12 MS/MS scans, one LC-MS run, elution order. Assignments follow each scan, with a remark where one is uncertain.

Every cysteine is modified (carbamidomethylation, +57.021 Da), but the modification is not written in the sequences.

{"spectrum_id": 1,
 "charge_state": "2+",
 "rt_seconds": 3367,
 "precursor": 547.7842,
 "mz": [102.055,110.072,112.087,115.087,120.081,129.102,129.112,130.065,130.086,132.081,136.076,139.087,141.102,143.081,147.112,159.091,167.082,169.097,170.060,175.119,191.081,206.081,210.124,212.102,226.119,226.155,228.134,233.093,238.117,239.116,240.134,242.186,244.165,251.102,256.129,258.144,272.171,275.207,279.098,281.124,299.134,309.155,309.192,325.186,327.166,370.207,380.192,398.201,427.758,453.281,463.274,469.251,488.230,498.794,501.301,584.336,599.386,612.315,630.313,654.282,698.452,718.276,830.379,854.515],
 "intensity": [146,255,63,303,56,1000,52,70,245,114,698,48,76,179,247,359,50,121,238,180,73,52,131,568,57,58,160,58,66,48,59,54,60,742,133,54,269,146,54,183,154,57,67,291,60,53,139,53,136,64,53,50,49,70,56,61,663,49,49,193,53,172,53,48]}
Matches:
1) AAS[Phospho]SVPNLKK, probability 70%
2) AASS[Phospho]VPNLKK, probability 30%
The site of the modification is ambiguous.
Source protein: Microtubule-associated protein 1S (MAP1S, Q66K74); Location: 544-553
Peaks accounted for, assuming the first: 129.102 y1-H2O, 599.386 y5, 212.102 b3-H3PO4, 115.087 a2, 325.186 internal-PNL, 147.112 y1, 130.086 y1-NH3, 143.081 b2, 299.134 b4-H3PO4, 275.207 y2, 427.758 y8-H3PO4 2+, 498.794 precursor-H3PO4 2+, 453.281 internal-PNLK, 398.201 b5-H3PO4, 698.452 y6, 463.274 y9-H3PO4 2+, 854.515 y8-H3PO4

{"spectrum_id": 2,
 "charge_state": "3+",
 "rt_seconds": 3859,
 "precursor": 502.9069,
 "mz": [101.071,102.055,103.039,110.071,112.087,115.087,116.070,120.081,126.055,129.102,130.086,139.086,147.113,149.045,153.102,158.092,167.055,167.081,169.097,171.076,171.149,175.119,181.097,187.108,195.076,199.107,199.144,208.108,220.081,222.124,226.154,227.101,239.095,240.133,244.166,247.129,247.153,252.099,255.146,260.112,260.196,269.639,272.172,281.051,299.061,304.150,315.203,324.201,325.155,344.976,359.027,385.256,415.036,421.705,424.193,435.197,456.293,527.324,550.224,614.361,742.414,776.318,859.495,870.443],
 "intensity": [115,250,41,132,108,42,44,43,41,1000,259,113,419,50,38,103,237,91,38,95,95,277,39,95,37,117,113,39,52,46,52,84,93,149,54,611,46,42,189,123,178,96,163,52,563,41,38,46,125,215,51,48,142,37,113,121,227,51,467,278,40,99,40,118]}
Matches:
1) ESRS[Phospho]PQQSAALPR, probability 85%
2) ES[Phospho]RSPQQSAALPR, probability 10%
The site of the modification is ambiguous.
Calculated mass: 1505.6988 Da; Bond coverage: 7 of 12; Source protein: Condensin-2 complex subunit H2 (NCAPH2, Q6IBW4); Location: 281-293
Peaks accounted for, assuming the first: 614.361 y6, 175.119 y1, 102.055 a1, 456.293 y4, 255.146 y2-NH3, 272.172 y2, 101.071 immonium Q, 112.087 immonium R-NH3, 158.092 y1-NH3, 527.324 y5, 385.256 y3, 742.414 y7

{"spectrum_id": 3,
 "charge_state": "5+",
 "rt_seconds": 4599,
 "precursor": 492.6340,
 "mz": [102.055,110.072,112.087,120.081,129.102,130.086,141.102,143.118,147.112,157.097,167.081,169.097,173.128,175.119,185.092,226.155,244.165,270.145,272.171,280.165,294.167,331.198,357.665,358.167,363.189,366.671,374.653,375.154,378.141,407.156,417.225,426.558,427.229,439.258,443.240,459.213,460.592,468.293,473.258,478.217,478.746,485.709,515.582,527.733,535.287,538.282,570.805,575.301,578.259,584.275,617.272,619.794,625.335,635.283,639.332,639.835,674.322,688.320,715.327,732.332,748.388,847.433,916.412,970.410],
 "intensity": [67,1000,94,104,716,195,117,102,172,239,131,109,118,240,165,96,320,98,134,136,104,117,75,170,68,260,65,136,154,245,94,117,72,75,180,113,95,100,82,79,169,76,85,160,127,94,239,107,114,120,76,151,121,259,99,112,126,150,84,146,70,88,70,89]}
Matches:
1) RHS[Phospho]ASNLHALAHPAPSPGSCSPK, probability 70%
2) RHSAS[Phospho]NLHALAHPAPSPGSCSPK, probability 30%
The site of the modification is ambiguous.
Source protein: mRNA decay activator protein ZFP36L2 (ZFP36L2, P47974); Location: 55-77
Peaks accounted for, assuming the first: 110.072 immonium H, 129.102 y1-H2O, 244.165 y2, 366.671 y7 2+, 635.283 y6, 157.097 y3-H2O 2+, 570.805 b11-H3PO4 2+, 130.086 y1-NH3, 147.112 y1, 478.746 b9-H3PO4 2+, 185.092 internal-PS, 527.733 b9 2+, 619.794 b11 2+, 688.320 b12 2+, 732.332 y7, 167.081 internal-PS-H2O, 535.287 b10-H3PO4 2+, 584.275 b10 2+, 141.102 internal-PA-CO, 331.198 y3, 578.259 y5, 459.213 b12 3+, 639.835 b12-H3PO4 2+ 13C, 169.097 internal-PA, 294.167 b2, 639.332 b12-H3PO4 2+, 226.155 y2-H2O, 112.087 immonium R-NH3, 617.272 y6-H2O, 357.665 y7-H2O 2+, 916.412 y9, 748.388 b7-H3PO4, 363.189 b3-H3PO4

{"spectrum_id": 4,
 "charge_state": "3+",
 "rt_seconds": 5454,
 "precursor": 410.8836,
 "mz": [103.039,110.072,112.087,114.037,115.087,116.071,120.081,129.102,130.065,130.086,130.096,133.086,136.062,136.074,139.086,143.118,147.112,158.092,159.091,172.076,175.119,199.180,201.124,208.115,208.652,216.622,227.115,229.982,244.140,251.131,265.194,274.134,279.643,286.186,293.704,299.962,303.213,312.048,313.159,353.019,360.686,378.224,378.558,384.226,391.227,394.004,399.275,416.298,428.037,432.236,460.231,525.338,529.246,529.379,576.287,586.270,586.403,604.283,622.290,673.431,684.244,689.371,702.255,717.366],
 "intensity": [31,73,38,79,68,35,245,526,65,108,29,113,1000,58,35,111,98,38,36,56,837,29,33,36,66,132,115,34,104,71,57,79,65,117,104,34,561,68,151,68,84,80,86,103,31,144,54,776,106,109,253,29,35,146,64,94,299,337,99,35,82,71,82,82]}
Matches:
1) SRS[Phospho]FSGLIKR, probability 98%
Calculated mass: 1229.6282 Da; Bond coverage: 7 of 9; Source protein: Rho GTPase-activating protein 19 (ARHGAP19, Q14CB8); Location: 420-429
Peaks accounted for: 175.119 y1, 416.298 y3, 303.213 y2, 604.283 b6-H3PO4, 586.403 y5, 460.231 b4-H3PO4, 120.081 immonium F, 313.159 b3-H3PO4, 529.379 y4, 286.186 y2-NH3, 227.115 b2-NH3, 244.140 b2, 293.704 y5 2+, 378.558 precursor-H3PO4 3+ 13C, 717.366 b7-H3PO4, 702.255 b6, 684.244 b6-H2O, 378.224 precursor-H3PO4 3+, 274.134 b5-H3PO4 2+, 208.652 y3 2+, 265.194 y4 2+, 399.275 y3-NH3, 112.087 immonium R-NH3, 158.092 y1-NH3, 673.431 y6

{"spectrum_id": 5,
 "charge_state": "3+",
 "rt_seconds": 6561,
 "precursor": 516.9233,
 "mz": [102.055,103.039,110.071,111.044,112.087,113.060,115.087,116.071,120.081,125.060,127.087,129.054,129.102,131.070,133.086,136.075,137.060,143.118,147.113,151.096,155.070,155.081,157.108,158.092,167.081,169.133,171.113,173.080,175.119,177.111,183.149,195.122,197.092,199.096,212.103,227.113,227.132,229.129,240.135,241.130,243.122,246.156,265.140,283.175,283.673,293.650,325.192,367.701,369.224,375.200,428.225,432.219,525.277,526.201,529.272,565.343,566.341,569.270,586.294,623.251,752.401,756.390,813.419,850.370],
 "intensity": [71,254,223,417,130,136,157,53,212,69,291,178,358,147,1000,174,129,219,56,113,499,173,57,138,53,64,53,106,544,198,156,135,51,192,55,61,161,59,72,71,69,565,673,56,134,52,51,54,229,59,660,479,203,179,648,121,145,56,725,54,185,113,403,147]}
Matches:
1) SRTT[Phospho]PLGGLGPGEAR, probability 55%
2) SRT[Phospho]TPLGGLGPGEAR, probability 35%
3) S[Phospho]RTTPLGGLGPGEAR, probability 10%
The site of the modification is ambiguous.
Source protein: Fibrosin-1-like protein (FBRSL1, Q9HCM7); Location: 1017-1031
Peaks accounted for, assuming the first: 586.294 y6, 265.140 y5 2+, 428.225 b4-H3PO4, 529.272 y5, 246.156 y2, 175.119 y1, 432.219 y4, 813.419 y9, 127.087 internal-GP-CO, 143.118 internal-LG-CO, 525.277 b5-H3PO4, 752.401 b8-H3PO4, 526.201 b4, 155.081 internal-GP, 158.092 y1-NH3, 112.087 immonium R-NH3, 102.055 immonium E, 227.113 b2-NH3, 375.200 y3, 229.129 y2-NH3, 157.108 y1-H2O, 569.270 y6-NH3, 212.103 internal-GPG, 623.251 b5, 171.113 internal-LG, 293.650 y6 2+

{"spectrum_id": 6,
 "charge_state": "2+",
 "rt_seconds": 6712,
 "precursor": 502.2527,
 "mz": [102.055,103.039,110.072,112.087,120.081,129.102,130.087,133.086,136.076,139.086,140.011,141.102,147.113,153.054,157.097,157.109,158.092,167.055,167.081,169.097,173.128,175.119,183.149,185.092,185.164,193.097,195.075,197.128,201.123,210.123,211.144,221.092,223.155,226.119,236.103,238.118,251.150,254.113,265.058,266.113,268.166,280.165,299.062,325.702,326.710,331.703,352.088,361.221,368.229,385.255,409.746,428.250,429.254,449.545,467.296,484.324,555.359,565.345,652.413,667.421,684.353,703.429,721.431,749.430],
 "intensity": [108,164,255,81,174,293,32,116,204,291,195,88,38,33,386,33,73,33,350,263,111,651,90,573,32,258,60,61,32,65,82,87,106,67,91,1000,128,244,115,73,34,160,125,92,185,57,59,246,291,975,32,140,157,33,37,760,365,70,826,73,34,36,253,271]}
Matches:
1) SPS[Phospho]PAVPLR, probability 98%
Calculated mass: 1002.4899 Da; Bond coverage: 6 of 8; Source protein: Nuclear factor related to kappa-B-binding protein (NFRKB, Q6P4R8); Location: 226-234
Peaks accounted for: 385.255 y3, 652.413 y6, 484.324 y4, 175.119 y1, 185.092 b2, 157.097 a2, 555.359 y5, 167.081 b2-H2O, 368.229 y3-NH3, 169.097 internal-PA, 721.431 y7-H3PO4, 361.221 y7-H3PO4 2+, 254.113 b3-H3PO4, 326.710 y6 2+, 265.058 internal-PS[Phospho], 183.149 internal-PL-CO, 141.102 internal-PA-CO, 211.144 internal-PL, 112.087 immonium R-NH3, 158.092 y1-NH3, 197.128 internal-VP, 352.088 b3, 467.296 y4-NH3, 268.166 internal-PAV, 157.109 y1-H2O, 409.746 y8-H3PO4 2+

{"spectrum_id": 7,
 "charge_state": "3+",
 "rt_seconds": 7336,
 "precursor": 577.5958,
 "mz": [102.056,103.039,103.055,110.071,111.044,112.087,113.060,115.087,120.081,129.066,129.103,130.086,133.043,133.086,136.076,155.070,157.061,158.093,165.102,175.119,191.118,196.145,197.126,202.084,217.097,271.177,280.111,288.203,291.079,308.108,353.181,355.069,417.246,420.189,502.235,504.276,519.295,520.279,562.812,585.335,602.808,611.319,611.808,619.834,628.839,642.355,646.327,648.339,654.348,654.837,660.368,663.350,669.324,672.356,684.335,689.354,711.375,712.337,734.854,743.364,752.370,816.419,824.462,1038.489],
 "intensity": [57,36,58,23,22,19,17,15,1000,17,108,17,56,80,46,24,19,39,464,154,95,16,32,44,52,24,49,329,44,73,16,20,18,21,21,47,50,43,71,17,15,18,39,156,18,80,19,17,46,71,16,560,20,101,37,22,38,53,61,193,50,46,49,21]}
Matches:
1) FCSNSGRLS[Phospho]GPAELR, probability 99%
Calculated mass: 1729.7607 Da; Bond coverage: 6 of 14; Source protein: Melanoma inhibitory activity protein 2 (MIA2, Q96PC5); Location: 1235-1249
Peaks accounted for: 120.081 immonium F, 663.350 y13-H3PO4 2+, 288.203 y2, 743.364 y14-H3PO4 2+, 619.834 y12-H3PO4 2+, 175.119 y1, 642.355 y6, 308.108 b2, 562.812 y11-H3PO4 2+, 102.056 immonium E, 133.043 immonium C(cam), 712.337 y13 2+, 519.295 y10-H3PO4 2+, 824.462 y8-H3PO4, 280.111 a2, 202.084 internal-SN, 158.093 y1-NH3, 711.375 y7-H3PO4, 271.177 y2-NH3, 112.087 immonium R-NH3, 417.246 y3, 585.335 y5

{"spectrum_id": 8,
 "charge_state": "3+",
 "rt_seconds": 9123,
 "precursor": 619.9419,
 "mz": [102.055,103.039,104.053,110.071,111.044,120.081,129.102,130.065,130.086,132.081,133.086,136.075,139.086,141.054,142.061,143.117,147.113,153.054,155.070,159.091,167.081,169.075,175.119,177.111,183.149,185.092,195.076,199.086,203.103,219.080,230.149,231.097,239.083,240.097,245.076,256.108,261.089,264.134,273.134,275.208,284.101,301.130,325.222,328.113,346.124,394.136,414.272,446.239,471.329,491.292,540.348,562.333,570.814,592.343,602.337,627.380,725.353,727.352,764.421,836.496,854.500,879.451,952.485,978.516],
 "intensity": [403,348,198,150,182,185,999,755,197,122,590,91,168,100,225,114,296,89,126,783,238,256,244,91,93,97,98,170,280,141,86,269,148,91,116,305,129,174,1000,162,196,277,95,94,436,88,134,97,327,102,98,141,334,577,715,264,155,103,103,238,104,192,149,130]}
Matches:
1) NWTEDMEGGISS[Phospho]PVKK, probability 85%
Calculated mass: 1856.8016 Da; Bond coverage: 6 of 15; Source protein: Nuclear factor 1 C-type (NFIC, P08651); Location: 312-327
Peaks accounted for: 273.134 a2, 129.102 y1-H2O, 159.091 immonium W, 346.124 internal-TED, 102.055 immonium E, 471.329 y4, 147.113 y1, 301.130 b2, 627.380 y6-H3PO4, 104.053 immonium M, 130.086 y1-NH3, 284.101 b2-NH3, 275.208 y2, 725.353 y6, 952.485 y9, 540.348 y5-H3PO4, 325.222 internal-PVK, 328.113 internal-TED-H2O

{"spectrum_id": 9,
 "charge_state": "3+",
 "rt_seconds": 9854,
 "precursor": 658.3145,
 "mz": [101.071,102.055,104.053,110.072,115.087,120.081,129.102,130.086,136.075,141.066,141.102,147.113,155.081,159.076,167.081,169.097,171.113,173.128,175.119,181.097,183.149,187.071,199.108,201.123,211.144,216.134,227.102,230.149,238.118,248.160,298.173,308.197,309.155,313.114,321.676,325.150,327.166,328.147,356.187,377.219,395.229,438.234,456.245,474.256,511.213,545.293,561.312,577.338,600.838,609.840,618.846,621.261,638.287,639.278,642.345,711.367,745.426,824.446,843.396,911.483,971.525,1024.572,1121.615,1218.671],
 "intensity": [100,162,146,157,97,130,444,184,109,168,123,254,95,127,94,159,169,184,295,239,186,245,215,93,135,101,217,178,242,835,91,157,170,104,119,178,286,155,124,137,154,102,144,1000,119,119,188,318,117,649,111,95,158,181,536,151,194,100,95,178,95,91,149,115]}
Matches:
1) ADSGPTQPPLSLS[Phospho]PAPETK, probability 98%
Calculated mass: 1971.9191 Da; Bond coverage: 6 of 18; Source protein: Protein transport protein Sec16A (SEC16A, O15027); Location: 2071-2089
Peaks accounted for: 474.256 y4, 248.160 y2, 609.840 y12-H3PO4 2+, 642.345 y6, 129.102 y1-H2O, 327.166 internal-PTQ, 147.113 y1, 187.071 b2, 181.097 internal-PT-H2O, 227.102 internal-PE, 199.108 internal-PT, 561.312 y11-H3PO4 2+, 183.149 internal-PL-CO, 130.086 y1-NH3, 173.128 internal-LS-CO, 639.278 b7-H2O, 230.149 y2-H2O, 911.483 y9-H3PO4, 309.155 internal-PTQ-H2O, 171.113 internal-PT-CO, 102.055 immonium E, 169.097 internal-PA, 308.197 internal-PPL, 395.229 internal-PPLS, 711.367 y7-H3PO4, 1121.615 y11-H3PO4, 456.245 y4-H2O, 211.144 internal-PL, 159.076 a2, 356.187 y7-H3PO4 2+, 141.102 internal-PA-CO, 321.676 y6 2+, 545.293 y5, 511.213 b6-H2O, 1218.671 y12-H3PO4, 313.114 b4-H2O, 824.446 y8-H3PO4, 101.071 immonium Q, 155.081 internal-GP, 201.123 internal-LS, 298.173 internal-PLS, 1024.572 y10-H3PO4

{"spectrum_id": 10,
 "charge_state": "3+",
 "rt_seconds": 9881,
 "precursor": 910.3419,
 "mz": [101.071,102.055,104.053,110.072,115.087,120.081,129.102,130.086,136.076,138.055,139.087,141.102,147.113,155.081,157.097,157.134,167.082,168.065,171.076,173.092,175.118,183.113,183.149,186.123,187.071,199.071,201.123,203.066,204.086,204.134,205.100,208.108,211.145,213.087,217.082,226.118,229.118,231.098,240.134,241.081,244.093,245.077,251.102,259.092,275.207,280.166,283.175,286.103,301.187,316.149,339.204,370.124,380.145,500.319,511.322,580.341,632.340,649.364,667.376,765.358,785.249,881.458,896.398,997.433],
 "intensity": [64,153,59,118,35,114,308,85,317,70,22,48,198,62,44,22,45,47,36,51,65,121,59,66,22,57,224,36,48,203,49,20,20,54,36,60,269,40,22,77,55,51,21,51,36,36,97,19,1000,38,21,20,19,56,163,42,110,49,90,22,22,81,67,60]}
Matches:
1) LDSS[Phospho]EMDHSENEDYTMSS[Phospho]PLPGK, probability 40%
2) LDSSEMDHS[Phospho]ENEDYTMSS[Phospho]PLPGK, probability 35%
3) LDSSEMDHSENEDY[Phospho]TMSS[Phospho]PLPGK, probability 15%
The site of the modification is ambiguous.
Source protein: Sister chromatid cohesion protein PDS5 homolog B (PDS5B, Q9NTI5); Location: 1174-1196
Peaks accounted for, assuming the first: 301.187 y3, 136.076 immonium Y, 129.102 y1-H2O, 229.118 b2, 201.123 a2, 204.134 y2, 147.113 y1, 511.322 y5, 102.055 immonium E, 110.072 immonium H, 283.175 y3-H2O, 667.376 y7-H3PO4, 130.086 y1-NH3, 896.398 y8, 186.123 y2-H2O, 155.081 internal-PG, 997.433 y9, 104.053 immonium M, 183.149 internal-PL-CO, 199.071 internal-SE-H2O, 244.093 internal-EN, 245.077 internal-ED, 580.341 y6-H3PO4, 316.149 b3, 217.082 internal-SE, 203.066 internal-DS, 765.358 y7, 785.249 b13 2+, 211.145 internal-PL, 380.145 internal-DYT

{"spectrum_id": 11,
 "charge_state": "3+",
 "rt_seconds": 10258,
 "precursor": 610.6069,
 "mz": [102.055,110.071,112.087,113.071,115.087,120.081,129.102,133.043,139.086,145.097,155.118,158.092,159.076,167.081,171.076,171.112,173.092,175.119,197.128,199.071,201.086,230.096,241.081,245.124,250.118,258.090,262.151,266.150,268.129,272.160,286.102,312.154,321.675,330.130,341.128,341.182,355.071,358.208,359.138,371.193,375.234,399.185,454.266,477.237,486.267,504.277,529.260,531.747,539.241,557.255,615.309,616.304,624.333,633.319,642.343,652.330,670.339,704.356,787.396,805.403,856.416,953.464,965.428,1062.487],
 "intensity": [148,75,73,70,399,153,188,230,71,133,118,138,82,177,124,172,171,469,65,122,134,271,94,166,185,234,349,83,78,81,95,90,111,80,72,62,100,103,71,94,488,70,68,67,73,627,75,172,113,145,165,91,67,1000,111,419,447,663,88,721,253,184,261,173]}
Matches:
1) LGTSES[Phospho]LPCTAEELSR, probability 70%
2) LGTS[Phospho]ESLPCTAEELSR, probability 30%
The site of the modification is ambiguous.
Source protein: Serine/threonine-protein kinase D2 (PRKD2, Q9BZL6); Location: 209-224
Peaks accounted for, assuming the first: 633.319 y5, 805.403 y7, 704.356 y6, 504.277 y4, 375.234 y3, 175.119 y1, 670.339 b7-H3PO4, 262.151 y2, 230.096 internal-PC-CO, 965.428 y8, 258.090 internal-PC, 133.043 immonium C(cam), 1062.487 y9, 171.112 b2, 531.747 y9 2+, 173.092 internal-TA, 245.124 y2-NH3, 615.309 y5-H2O, 102.055 immonium E, 557.255 b6-H3PO4, 158.092 y1-NH3, 201.086 internal-AE, 145.097 internal-TA-CO, 358.208 y3-NH3, 787.396 y7-H2O, 159.076 internal-GT, 272.160 b3, 330.130 internal-AEE, 486.267 y4-H2O, 112.087 immonium R-NH3, 341.128 internal-PCT-H2O, 359.138 internal-PCT, 341.182 b4-H2O

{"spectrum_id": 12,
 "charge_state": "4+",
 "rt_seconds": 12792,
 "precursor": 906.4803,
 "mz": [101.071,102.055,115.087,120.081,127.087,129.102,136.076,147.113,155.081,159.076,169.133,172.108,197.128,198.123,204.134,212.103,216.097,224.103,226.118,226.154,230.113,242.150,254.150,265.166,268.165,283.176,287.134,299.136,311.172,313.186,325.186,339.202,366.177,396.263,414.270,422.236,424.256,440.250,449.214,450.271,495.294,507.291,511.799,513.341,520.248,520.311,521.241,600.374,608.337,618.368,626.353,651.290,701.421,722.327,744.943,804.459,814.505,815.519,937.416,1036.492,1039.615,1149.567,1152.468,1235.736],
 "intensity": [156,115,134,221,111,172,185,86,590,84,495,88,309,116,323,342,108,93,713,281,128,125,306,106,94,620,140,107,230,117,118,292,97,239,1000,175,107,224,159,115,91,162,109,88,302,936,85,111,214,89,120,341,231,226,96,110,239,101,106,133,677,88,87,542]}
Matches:
1) ATSGPAAMAS[Phospho]QVLTQSAQLALGPGVPVPQLTSVPLGK, probability 40%
2) AT[Phospho]SGPAAMASQVLTQSAQLALGPGVPVPQLTSVPLGK, probability 30%
3) ATS[Phospho]GPAAMASQVLTQSAQLALGPGVPVPQLTSVPLGK, probability 15%
The site of the modification is ambiguous.
Source protein: Glucocorticoid modulatory element-binding protein 2 (GMEB2, Q9UKD1); Location: 364-400
Peaks accounted for, assuming the first: 414.270 y4, 520.311 y10 2+, 226.118 internal-GPA, 1039.615 y10, 155.081 b2-H2O, 1235.736 y12, 212.103 internal-GPG, 204.134 y2, 254.150 internal-PGV, 339.202 internal-PQL, 814.505 y8, 396.263 y4-H2O, 701.421 y7, 311.172 internal-GPGV, 440.250 internal-PQLT, 129.102 y1-H2O, 101.071 immonium Q, 287.134 internal-QSA, 242.150 internal-ALG, 626.353 internal-PQLTSV, 325.186 internal-VPQ, 313.186 internal-AQL, 450.271 internal-PGVPV, 600.374 y6, 511.799 y10-NH3 2+, 299.136 b4-H2O, 744.943 y15 2+, 268.165 internal-LGP, 618.368 y12 2+, 513.341 y5, 1152.468 b12, 147.113 y1

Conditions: In terms of species, the sample is from Homo sapiens. Recorded for this sample: health: multiple myeloma; strain: AMO-1; extract: phosphopeptide enrichment (Fe3+-IMAC). The proteins underwent trypsin digestion. Recorded with HCD fragmentation (instrument: Q Exactive Plus).